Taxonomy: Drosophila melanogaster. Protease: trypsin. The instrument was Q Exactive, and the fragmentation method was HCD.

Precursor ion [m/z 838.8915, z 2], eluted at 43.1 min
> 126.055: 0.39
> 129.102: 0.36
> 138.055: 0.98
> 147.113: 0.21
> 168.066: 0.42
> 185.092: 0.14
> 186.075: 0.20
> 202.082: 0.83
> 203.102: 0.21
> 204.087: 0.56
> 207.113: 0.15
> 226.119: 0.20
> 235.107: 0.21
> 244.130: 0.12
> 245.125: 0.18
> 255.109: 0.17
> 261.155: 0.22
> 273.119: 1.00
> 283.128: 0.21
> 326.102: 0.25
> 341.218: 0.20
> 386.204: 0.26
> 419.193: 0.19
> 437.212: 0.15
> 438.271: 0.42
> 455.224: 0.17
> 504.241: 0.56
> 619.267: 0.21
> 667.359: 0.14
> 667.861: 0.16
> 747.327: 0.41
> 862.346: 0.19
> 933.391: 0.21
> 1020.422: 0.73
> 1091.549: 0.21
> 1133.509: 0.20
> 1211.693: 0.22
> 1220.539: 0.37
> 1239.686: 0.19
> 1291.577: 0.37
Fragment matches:
273.119	b3
202.082	b2
1020.422	y11
504.241	y5
747.327	y8
1220.539	y13
1291.577	y14
129.102	y1-H2O
386.204	b4
261.155	y2
147.113	y1
933.391	y10
619.267	y6
1133.509	y12
862.346	y9
245.125	a3
255.109	b3-H2O
244.130	y2-NH3
Match: NSALASISADGADGGENK (prob. 99%)
Modifications: none
Molecular formula: C66H109N21O30
Theoretical neutral mass: 1675.7649 Da
Error: +2.1 ppm
Matched intensity: 53%
From protein: Nucleolar complex protein 2 (Noc2, Q9VIF0)
Precursor neutral mass: 1675.768 Da
Stretches of unproven order: N1-S2, G11-A12, G14-E16